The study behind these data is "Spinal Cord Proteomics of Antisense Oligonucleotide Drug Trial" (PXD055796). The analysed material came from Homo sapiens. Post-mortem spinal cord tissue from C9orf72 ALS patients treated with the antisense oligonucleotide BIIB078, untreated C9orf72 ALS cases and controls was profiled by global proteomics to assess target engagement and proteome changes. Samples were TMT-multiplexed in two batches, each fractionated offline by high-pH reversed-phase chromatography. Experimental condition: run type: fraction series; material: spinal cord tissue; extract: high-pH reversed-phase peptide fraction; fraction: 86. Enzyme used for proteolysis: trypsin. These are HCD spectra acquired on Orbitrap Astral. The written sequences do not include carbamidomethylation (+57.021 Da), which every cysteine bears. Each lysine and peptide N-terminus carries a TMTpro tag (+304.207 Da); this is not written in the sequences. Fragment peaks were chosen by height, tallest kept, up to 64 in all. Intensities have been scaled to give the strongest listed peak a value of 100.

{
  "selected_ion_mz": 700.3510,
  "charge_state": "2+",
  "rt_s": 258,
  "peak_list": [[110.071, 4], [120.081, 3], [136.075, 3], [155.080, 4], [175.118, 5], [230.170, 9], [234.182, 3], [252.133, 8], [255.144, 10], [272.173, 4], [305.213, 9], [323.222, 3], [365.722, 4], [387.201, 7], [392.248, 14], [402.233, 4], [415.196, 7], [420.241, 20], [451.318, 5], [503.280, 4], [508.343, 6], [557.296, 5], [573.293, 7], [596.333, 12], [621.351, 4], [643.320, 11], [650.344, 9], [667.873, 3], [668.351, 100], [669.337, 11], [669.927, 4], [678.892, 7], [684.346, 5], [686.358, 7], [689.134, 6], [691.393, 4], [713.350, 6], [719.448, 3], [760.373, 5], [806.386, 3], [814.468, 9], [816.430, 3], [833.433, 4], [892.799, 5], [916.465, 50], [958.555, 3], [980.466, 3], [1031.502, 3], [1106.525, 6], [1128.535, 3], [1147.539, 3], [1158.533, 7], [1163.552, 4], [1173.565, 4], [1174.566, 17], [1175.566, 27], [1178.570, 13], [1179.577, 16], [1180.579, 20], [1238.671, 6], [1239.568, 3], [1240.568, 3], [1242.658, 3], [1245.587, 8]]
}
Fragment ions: y(1) +R 175.12, y(2) +P 272.17, y(6) 686.36, y(7) +F 833.43, y(8) +M(+15.99) 980.47, b(1) +D 420.24, b(7) 1128.54, y(2)-NH3 255.14, y(6)-NH3 669.34, y(8)-CH4SO 916.47, b(2)-CH4SO 503.28, b(3)-CH4SO 650.34, a(1) 392.25, precursor-CH4SO++ 668.35, F immonium 120.08, Y immonium 136.08, cleaved tag 305.21
Ranking:
  DM(+15.99)FPGPYPR (confidence 98%)
PTMs: oxidation on M2
Formula: C58[13C]7H95N13[15N]2O17S
Monoisotopic mass: 1398.6927 Da
Error: -3.7 ppm
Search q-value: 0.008
Source protein: NADH dehydrogenase [ubiquinone] 1 beta subcomplex subunit 8, mitochondrial (NDUFB8, O95169)
Protein positions: 35-43
Taxon: Homo sapiens
Stretches of unproven order: P4-Y7